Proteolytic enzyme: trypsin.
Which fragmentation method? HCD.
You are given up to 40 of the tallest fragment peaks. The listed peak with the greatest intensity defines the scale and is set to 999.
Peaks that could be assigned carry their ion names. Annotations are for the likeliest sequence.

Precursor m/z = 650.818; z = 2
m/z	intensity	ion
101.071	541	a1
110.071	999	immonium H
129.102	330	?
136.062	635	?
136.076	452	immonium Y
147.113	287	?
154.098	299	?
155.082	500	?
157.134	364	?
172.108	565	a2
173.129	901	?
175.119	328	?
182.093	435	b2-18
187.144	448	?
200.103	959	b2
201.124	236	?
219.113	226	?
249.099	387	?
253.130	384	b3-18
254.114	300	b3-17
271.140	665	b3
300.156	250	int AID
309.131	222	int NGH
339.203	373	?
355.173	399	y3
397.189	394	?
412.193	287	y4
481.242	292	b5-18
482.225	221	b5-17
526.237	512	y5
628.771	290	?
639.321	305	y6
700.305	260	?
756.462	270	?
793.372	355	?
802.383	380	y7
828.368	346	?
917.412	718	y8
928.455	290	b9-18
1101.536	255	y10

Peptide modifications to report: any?
None.

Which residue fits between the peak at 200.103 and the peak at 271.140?
The gap amounts to 71.037; the matching residue is alanine (A) at residue mass 71.037.

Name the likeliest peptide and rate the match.
QAAIDYINGHQA (confidence 99%)

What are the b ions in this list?
b2 and b3.

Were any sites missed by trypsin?
Zero.